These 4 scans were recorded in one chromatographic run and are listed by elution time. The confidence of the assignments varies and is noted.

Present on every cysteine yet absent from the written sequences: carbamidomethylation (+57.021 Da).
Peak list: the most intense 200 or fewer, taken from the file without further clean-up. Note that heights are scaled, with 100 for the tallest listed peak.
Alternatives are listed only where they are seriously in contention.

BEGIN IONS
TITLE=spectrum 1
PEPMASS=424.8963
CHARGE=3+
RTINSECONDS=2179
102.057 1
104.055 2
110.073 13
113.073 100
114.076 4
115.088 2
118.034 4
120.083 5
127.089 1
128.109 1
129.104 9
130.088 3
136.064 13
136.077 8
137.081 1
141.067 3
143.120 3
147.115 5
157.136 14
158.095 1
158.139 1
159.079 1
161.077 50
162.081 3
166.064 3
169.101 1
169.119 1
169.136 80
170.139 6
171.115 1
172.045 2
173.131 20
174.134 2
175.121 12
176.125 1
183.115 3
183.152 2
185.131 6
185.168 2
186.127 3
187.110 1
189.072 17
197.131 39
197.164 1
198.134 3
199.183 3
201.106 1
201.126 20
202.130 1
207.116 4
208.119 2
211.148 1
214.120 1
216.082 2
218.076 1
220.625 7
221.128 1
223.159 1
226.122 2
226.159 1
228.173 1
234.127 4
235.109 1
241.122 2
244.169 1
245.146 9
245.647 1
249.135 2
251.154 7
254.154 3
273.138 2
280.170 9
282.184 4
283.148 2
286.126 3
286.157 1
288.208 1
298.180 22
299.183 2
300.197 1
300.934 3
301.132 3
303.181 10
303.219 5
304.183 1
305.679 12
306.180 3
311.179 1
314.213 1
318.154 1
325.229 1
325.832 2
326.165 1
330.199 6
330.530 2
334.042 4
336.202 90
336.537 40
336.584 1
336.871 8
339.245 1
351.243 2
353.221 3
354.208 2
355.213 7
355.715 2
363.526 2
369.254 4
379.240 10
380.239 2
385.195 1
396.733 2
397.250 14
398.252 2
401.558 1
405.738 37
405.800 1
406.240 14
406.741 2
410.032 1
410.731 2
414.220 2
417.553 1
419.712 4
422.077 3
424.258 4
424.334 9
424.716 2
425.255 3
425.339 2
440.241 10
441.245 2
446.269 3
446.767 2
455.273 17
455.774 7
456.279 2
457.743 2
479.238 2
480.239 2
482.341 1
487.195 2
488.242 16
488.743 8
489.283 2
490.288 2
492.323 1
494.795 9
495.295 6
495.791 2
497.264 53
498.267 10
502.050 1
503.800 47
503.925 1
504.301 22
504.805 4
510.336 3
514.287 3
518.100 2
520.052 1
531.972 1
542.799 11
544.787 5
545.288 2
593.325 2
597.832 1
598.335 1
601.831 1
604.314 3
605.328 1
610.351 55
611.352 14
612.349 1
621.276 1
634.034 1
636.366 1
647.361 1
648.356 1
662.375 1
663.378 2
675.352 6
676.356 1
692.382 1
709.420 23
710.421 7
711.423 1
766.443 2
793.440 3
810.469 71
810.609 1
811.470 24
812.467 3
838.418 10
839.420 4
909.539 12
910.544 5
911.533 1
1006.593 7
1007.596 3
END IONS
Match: ALIHYADGEKR
Chance of being right: 85%
PTMs: none
Precursor error: +3.8 ppm
Share of listed intensity explained: 10%
Organism: Brochothrix thermosphacta
Neutral mass: 1271.667 Da
Cleavage: one end was not made by the enzyme
Order not fixed by the main ion series: A1-L2, G8-E9
Marked peaks:
488.242,y(8)++
157.136,a(2)
110.073,imm H
175.121,y(1)
838.418,y(7)
245.146,y(4)++
488.743,y(8)++ isotope
136.077,imm Y
675.352,y(6)
185.131,b(2)
303.219,y(2)
544.787,y(9)++
839.420,y(7) isotope
419.712,y(7)++
604.314,y(5)
325.832,y(8)+++
363.526,y(9)+++
545.288,y(9)++ isotope
489.283,y(4)
479.238,y(8)-H2O++
326.165,y(8)+++ isotope
176.125,y(1) isotope
676.356,y(6) isotope
137.081,imm Y isotope
102.057,imm E
245.647,y(4)++ isotope
158.095,y(1)-NH3
158.139,a(2) isotope

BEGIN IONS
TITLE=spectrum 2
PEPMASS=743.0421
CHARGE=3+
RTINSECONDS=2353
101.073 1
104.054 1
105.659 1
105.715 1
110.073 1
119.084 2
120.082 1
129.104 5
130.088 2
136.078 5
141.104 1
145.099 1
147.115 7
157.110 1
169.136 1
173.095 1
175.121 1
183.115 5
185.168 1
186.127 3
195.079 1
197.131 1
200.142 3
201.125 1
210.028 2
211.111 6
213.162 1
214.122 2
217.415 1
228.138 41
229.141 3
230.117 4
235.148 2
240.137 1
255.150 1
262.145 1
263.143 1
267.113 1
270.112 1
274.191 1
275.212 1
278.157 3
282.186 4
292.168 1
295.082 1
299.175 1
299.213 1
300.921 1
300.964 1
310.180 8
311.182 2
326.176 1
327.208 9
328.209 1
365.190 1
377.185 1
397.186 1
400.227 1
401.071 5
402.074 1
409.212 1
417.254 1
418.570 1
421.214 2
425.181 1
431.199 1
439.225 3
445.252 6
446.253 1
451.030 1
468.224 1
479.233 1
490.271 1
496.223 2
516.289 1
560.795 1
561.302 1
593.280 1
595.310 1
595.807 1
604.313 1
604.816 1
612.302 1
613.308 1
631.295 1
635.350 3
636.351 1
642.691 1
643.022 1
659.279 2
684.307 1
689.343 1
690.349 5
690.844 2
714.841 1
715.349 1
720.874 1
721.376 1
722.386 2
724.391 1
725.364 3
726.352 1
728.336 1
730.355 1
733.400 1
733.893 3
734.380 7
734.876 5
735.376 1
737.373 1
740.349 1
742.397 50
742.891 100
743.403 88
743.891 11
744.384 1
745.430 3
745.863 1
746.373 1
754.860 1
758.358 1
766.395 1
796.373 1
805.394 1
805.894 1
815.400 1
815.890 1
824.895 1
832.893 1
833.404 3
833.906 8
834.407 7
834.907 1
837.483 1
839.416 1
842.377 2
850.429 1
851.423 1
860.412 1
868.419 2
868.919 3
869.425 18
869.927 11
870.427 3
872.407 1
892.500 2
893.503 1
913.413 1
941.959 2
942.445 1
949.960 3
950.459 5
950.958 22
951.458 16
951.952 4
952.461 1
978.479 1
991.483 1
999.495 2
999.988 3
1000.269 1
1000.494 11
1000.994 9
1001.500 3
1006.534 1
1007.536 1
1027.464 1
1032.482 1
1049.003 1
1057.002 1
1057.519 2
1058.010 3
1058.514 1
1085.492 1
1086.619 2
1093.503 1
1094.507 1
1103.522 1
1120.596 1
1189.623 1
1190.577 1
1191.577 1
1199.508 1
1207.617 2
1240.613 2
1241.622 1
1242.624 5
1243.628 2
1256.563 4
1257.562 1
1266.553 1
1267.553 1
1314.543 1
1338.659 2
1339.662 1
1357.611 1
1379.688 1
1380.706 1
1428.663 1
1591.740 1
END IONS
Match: LNVYAGTEHPH[+15.9949]AAQSPVEYK
Chance of being right: 45%
Other contenders: LNVYAGTEHP[+15.9949]HAAQSPVEYK [25%]
The doubt is over which residue is modified.
Neutral mass: 2226.104 Da
Marked peaks (top candidate):
228.138,b(2)
950.958,y(17)++
869.425,y(16)++
951.458,y(17)++ isotope
869.927,y(16)++ isotope
1000.494,y(18)++
327.208,b(3)
1000.994,y(18)++ isotope
833.906,y(15)++
310.180,y(2)
147.115,y(1)
834.407,y(15)++ isotope
211.111,b(2)-NH3
136.078,imm Y
950.459,b(18)-H2O++
129.104,y(1)-H2O
1242.624,y(11)
690.349,y(12)++
951.952,y(17)++ 2nd isotope
230.117,int(AGT)
229.141,b(2) isotope
635.350,y(5)
186.127,int(NV-CO)
1001.500,y(18)++ 2nd isotope
200.142,a(2)
870.427,y(16)++ 2nd isotope
439.225,y(3)
1057.519,y(19)++
130.088,y(1)-NH3
722.386,y(6)
1243.628,y(11) isotope
235.148,int(VY-CO)
421.214,y(3)-H2O
941.959,y(17)-H2O++
311.182,y(2) isotope
214.122,int(NV)
110.073,imm H
326.176,int(PVE)
834.907,y(15)++ 2nd isotope
942.445,y(17)-NH3++
860.412,y(16)-H2O++
636.351,y(5) isotope
377.185,int(NVY)
952.461,y(17)++ 3rd isotope
805.394,y(14)++
613.308,y(11)-NH3++
263.143,int(VY)
169.136,int(PV-CO)
328.209,b(3) isotope
824.895,y(15)-H2O++
267.113,int(EH)
1032.482,b(19)-NH3++
299.213,a(3)
689.343,b(13)++
1379.688,y(12)
737.373,precursor-NH3+++
425.181,int(GTEH)
101.073,imm Q
1049.003,y(19)-NH3++
745.863,y(13)-H2O++
805.894,y(14)++ isotope
197.131,int(PV)
991.483,y(18)-H2O++
490.271,b(4)
292.168,y(2)-H2O

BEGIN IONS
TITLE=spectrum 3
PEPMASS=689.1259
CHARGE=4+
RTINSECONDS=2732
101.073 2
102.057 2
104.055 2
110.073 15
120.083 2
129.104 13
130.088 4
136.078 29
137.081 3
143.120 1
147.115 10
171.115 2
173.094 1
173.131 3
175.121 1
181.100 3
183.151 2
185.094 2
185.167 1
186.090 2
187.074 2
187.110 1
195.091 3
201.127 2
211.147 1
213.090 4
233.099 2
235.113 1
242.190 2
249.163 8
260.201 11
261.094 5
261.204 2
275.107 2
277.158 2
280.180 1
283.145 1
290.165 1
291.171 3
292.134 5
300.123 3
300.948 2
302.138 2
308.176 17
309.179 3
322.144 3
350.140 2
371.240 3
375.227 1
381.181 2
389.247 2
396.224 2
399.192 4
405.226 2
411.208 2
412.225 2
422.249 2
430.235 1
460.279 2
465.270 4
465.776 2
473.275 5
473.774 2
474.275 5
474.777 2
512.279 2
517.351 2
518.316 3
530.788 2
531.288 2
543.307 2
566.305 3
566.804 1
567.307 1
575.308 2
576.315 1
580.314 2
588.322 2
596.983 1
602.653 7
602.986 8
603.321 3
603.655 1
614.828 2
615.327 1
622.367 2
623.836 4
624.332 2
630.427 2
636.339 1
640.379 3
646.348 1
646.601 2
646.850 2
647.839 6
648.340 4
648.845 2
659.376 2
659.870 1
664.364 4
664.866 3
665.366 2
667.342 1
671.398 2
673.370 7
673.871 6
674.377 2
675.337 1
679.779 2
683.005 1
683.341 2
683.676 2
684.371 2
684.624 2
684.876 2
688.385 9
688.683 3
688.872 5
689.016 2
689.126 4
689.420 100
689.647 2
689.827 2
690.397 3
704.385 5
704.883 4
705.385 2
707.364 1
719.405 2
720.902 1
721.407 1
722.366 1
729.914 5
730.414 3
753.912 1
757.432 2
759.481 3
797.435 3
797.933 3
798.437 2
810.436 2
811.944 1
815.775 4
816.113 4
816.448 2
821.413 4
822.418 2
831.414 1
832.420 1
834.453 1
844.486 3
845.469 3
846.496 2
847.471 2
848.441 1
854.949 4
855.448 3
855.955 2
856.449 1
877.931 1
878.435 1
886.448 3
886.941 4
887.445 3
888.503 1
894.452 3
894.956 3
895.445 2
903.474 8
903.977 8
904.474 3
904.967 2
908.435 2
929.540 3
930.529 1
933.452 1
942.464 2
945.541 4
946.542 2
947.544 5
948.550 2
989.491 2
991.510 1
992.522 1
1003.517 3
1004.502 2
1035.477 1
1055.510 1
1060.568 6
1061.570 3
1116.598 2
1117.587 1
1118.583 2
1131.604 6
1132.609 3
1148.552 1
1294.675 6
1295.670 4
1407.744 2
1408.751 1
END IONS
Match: IGHPIKEATPDSVIYADGEELKEIK via the M+1 peak
Chance of being right: 99%
PTMs: none
Share of listed intensity explained: 59%
Neutral mass: 2752.474 Da (M+1 peak)
Order not fixed by the main ion series: I1-G2, K6-A8, G18-E20
Marked peaks:
136.078,imm Y
308.176,b(3)
110.073,imm H
129.104,y(1)-H2O
260.201,y(2)
147.115,y(1)
602.986,y(16)+++ isotope
903.474,y(16)++
249.163,int(IY-CO)
903.977,y(16)++ isotope
602.653,y(16)+++
673.370,b(13)++
647.839,y(11)++
1294.675,y(11)
1131.604,y(10)
673.871,b(13)++ isotope
1060.568,y(9)
704.385,y(12)++
473.275,y(8)++
947.544,b(9)
729.914,b(14)++
688.872,precursor++++
648.340,y(11)++ isotope
816.113,y(22)+++ isotope
213.090,int(PD)
130.088,y(1)-NH3
945.541,y(8)
664.364,b(13)-H2O++
623.836,b(12)++
689.126,precursor++++ isotope
465.270,b(9)-H2O++
704.883,y(12)++ isotope
815.775,y(22)+++
854.949,y(15)++
399.192,int(EATP)
1295.670,y(11) isotope
904.474,y(16)++ 2nd isotope
797.435,y(14)++
894.956,y(16)-NH3++
518.316,b(5)
730.414,b(14)++ isotope
664.866,b(13)-H2O++ isotope
603.321,y(16)+++ 2nd isotope
640.379,int(PIKEAT)
929.540,b(9)-H2O
1132.609,y(10) isotope
797.933,y(14)++ isotope
195.091,int(GH)
855.448,y(15)++ isotope
566.305,y(10)++
300.123,int(PDS)
309.179,b(3) isotope
137.081,imm Y isotope
1061.570,y(9) isotope
816.448,y(22)+++ 2nd isotope
102.057,imm E
684.876,precursor-NH3++++ isotope
855.955,y(15)++ 2nd isotope
846.496,b(8)
624.332,b(12)++ isotope
530.788,y(9)++
512.279,int(PDSVI)
684.624,precursor-NH3++++
473.774,y(8)++ isotope
630.427,y(5)
277.158,int(IY)
646.850,y(23)++++ 2nd isotope
614.828,b(12)-H2O++
946.542,y(8) isotope
389.247,y(3)
684.371,precursor-H2O++++
648.845,y(11)++ 2nd isotope
674.377,b(13)++ 2nd isotope
171.115,b(2)
948.550,b(9) isotope
646.601,y(23)++++ isotope
302.138,int(EAT)
798.437,y(14)++ 2nd isotope
187.074,int(AD)
465.776,b(9)-H2O++ isotope
350.140,int(YAD)
405.226,b(4)
185.094,int(PD-CO)
665.366,b(13)-H2O++ 2nd isotope
705.385,y(12)++ 2nd isotope
531.288,y(9)++ isotope
580.314,b(11)++
261.204,y(2) isotope
183.151,int(PI-CO)
242.190,y(2)-H2O
1118.583,b(21)++
721.407,b(14)-H2O++ isotope
636.339,y(17)+++
856.449,y(15)++ 3rd isotope
646.348,y(23)++++
290.165,b(3)-H2O
430.235,int(KEAT)
211.147,int(PI)
235.113,int(YA)
753.912,y(13)++
720.902,b(14)-H2O++
143.120,a(2)
603.655,y(16)+++ 3rd isotope
615.327,b(12)-H2O++ isotope
567.307,y(10)++ 2nd isotope
566.804,y(10)++ isotope
280.180,a(3)
173.094,int(AT)
187.110,int(SV)

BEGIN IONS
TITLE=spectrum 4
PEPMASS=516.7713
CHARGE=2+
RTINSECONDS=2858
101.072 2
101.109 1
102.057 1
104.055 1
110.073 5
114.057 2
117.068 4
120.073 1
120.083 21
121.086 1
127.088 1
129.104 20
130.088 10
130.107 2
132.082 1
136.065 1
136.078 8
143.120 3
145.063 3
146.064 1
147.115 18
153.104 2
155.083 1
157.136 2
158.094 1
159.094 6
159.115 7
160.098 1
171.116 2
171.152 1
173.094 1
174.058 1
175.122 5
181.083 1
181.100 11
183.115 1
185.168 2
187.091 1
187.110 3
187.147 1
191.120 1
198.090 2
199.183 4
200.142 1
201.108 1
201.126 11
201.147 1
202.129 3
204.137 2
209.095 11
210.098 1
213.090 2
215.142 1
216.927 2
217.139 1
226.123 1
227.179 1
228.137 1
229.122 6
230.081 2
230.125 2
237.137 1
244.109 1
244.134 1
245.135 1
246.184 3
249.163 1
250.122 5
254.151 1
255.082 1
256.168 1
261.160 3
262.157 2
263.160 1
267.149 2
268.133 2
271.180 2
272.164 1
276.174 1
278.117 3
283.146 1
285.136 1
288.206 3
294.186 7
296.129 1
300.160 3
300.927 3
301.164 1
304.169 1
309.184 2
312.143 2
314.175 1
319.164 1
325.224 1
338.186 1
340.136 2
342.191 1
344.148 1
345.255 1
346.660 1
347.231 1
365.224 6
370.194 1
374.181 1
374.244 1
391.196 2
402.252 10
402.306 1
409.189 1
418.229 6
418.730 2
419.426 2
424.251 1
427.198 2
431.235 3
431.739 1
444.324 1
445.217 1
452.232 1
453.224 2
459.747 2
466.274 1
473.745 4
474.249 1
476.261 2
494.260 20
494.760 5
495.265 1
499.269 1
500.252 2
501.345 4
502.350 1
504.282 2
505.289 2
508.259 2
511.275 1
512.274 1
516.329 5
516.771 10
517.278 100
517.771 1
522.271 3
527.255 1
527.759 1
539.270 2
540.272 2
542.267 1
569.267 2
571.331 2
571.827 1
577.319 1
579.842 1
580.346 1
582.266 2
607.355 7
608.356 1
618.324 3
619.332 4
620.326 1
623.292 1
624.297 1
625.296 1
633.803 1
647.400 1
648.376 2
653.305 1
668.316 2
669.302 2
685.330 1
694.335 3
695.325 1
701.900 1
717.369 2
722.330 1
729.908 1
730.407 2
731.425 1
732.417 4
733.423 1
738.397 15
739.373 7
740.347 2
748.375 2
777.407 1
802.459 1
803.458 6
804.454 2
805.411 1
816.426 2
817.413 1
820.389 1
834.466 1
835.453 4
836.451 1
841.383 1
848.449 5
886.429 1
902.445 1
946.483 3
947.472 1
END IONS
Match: NT[-18.0106]PMLEAFK
Chance of being right: 90%
PTMs: dehydration on T2
Precursor error: +16.5 ppm
Share of listed intensity explained: 26%
Organism: Brochothrix thermosphacta
Neutral mass: 1031.528 Da
Order not fixed by the main ion series: none
Marked peaks:
120.083,imm F
129.104,y(1)-H2O
147.115,y(1)
738.397,y(6)
130.088,y(1)-NH3
516.771,precursor++
607.355,y(5)
294.186,y(2)
365.224,y(3)
418.229,y(7)++
835.453,y(7)
278.117,b(3)-NH3
668.316,b(6)
198.090,b(2)
459.747,y(8)++
267.149,a(3)
476.261,y(4)-H2O
418.730,y(7)++ isotope
539.270,b(5)
508.259,precursor-NH3++
312.143,int(T[-18.0106]PM)
130.107,y(1)-H2O isotope
314.175,int(LEA)
104.055,imm M
836.451,y(7) isotope
445.217,int(MLEA)
121.086,imm F isotope
374.181,int(MLE)
511.275,a(5)
608.356,y(5) isotope
102.057,imm E
722.330,b(7)-NH3
886.429,b(8)
276.174,y(2)-H2O
512.274,a(5) isotope
101.109,imm K
342.191,int(PML)

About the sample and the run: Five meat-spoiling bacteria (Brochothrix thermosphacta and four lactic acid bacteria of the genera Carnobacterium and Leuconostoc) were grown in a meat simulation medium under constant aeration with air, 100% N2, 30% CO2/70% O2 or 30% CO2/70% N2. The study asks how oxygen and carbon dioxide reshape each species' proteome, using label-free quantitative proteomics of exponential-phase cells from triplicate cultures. Digestion: trypsin. Spectra were acquired by HCD fragmentation; the instrument was Q Exactive HF-X.